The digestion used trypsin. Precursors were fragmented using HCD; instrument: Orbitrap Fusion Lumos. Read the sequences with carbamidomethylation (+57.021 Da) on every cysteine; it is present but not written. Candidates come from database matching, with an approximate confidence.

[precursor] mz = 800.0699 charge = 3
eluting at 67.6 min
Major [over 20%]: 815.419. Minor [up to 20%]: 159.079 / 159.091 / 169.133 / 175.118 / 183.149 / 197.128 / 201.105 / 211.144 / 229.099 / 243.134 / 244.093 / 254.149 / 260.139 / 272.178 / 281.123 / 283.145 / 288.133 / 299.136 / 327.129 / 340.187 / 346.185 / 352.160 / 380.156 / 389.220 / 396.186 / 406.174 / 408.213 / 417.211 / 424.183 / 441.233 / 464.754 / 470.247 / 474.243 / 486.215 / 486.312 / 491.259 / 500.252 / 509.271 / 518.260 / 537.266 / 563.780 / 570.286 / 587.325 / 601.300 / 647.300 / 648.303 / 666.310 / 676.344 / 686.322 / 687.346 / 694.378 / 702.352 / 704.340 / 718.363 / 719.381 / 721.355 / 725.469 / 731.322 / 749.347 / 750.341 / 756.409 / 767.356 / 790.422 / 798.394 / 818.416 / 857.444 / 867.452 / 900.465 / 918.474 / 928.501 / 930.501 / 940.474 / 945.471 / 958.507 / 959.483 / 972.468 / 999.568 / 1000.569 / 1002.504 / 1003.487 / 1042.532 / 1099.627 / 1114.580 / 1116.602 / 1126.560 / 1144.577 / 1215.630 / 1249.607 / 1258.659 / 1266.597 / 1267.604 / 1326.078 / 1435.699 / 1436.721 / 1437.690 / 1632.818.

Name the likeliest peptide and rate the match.
(pyro)-QNTPLETPVGYTWIPMLQNGR - firm

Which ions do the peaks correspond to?
imm. W at 159.09, PV-CO internal at 169.13, y1 at 175.12, PL-CO internal at 183.15, PV internal at 197.13, PM-CO internal at 201.11, PL internal at 211.14, PM internal at 229.10, LE internal at 243.13, PVG internal at 254.15, TW-CO internal at 260.14, TW internal at 288.13, a3 at 299.14, b3 at 327.13, PLE internal at 340.19, y3 at 346.19, a4 at 396.19, b4-H2O at 406.17, y7 2+ at 408.21, PVGY internal at 417.21, b4 at 424.18, TPLE internal at 441.23, y8 2+ at 464.75, y4 at 474.24, a5 at 509.27, PVGYT internal at 518.26, b5 at 537.27, y5 at 587.33, b6-H2O at 648.30, b6 at 666.31, PVGYTW internal at 704.34, y6 at 718.36, b7-H2O at 749.35, b7 at 767.36, y7-NH3 at 798.39, y7 at 815.42, y8 at 928.50, b9-H2O at 945.47, y9 at 1114.58, y10 at 1215.63, b12-H2O at 1266.60, b12-H2O iso1 at 1267.60

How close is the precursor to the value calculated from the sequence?
From the calculated m/z, 800.0668, an error of +3.8 ppm follows.

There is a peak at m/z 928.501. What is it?
m/z 928.501 is labelled y8, which refers to the last 8 residues (IPMLQNGR), charge 1+.

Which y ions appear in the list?
y1, y3, y4, y5, y6, y7, y8, y9 and y10.